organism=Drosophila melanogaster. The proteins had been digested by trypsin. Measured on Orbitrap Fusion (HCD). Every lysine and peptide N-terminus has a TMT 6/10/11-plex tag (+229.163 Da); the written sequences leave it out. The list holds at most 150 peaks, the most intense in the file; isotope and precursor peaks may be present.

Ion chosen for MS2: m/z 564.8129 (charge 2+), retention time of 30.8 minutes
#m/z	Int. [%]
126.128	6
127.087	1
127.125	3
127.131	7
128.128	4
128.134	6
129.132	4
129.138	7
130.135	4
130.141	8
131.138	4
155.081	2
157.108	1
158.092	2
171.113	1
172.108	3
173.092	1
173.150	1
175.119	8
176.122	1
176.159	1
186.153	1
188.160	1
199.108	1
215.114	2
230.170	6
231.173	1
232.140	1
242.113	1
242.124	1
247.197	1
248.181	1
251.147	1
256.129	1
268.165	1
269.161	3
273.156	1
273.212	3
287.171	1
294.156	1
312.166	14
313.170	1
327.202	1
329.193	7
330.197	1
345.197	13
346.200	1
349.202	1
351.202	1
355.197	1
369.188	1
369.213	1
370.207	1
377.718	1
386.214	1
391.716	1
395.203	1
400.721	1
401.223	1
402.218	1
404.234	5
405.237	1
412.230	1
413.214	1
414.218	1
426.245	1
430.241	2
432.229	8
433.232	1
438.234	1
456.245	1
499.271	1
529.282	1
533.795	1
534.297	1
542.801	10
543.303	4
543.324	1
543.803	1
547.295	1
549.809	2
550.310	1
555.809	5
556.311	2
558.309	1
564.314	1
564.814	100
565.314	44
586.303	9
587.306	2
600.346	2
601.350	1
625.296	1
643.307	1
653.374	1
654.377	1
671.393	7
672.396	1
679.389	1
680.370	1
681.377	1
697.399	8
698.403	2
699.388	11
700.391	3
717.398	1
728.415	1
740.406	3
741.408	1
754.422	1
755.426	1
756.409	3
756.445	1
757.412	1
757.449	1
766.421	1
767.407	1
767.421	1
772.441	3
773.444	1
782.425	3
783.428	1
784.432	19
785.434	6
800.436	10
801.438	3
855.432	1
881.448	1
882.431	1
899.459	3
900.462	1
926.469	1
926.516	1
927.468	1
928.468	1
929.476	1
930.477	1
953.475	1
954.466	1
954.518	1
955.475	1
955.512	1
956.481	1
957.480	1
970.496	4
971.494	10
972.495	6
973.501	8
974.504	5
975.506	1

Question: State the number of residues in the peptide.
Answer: 9 amino acid residues.

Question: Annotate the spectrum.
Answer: y1+ 175.119, y2+ 232.140, y3+ 329.193, y4+ 430.241, y5+ 543.324, y6+ 600.346, y7+ 697.399, y7++ 349.202, y8+ 784.432, b1+ 345.197, b2+ 432.229, b3+ 529.282, b4+ 586.303, b5+ 699.388, b6+ 800.436, b8+ 954.518, y1-H2O+ 157.108, y1-NH3+ 158.092, y2-NH3+ 215.114, y3-NH3+ 312.166, y4-H2O+ 412.230, y4-NH3+ 413.214, y7-H2O+ 679.389, y7-NH3+ 680.370, y8-H2O+ 766.421, y8-NH3+ 767.407, b6-H2O+ 782.425, a2+ 404.234, a4+ 558.309, a5+ 671.393, a6+ 772.441, a8+ 926.516, precursor-H2O++ 555.809, precursor++ 564.814, PG-CO internal 127.087, PG internal 155.081, GL internal 171.113, TP internal 199.108, SPG internal 242.113, TPG internal 256.129, PGL internal 268.165, SPGL internal 355.197, PGLT internal 369.213, cleaved tag 230.170, reporter 126.128, reporter 127.125, reporter 127.131, reporter 128.128, reporter 128.134, reporter 129.132, reporter 129.138, reporter 130.135, reporter 130.141, reporter 131.138, y1+ 13C 176.122, cleaved tag 13C 231.173, y3-NH3+ 13C 313.170, y3+ 13C 330.197, b1+ 13C 346.200, a2+ 13C 405.237, y4-NH3+ 13C 414.218, b2+ 13C 433.232, precursor-H2O++ 13C 556.311, precursor++ 13C 565.314, b4+ 13C 587.306, y6+ 13C 601.350, a5+ 13C 672.396, y7-NH3+ 13C 681.377, y7+ 13C 698.403, b5+ 13C 700.391, y8-H2O+ 13C 767.421, a6+ 13C 773.444, b6-H2O+ 13C 783.428, y8+ 13C 785.434, b6+ 13C 801.438

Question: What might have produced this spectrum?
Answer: DSPGLTPGR (0.99)

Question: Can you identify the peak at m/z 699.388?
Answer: The peak at m/z 699.388 comes from b5+, that is, the first 5 residues (DSPGL), charge 1+.

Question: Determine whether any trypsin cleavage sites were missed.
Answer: It has none.

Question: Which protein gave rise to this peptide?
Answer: Medium-chain specific acyl-CoA dehydrogenase, mitochondrial (Mcad, Q9VSA3), residues 223 to 231.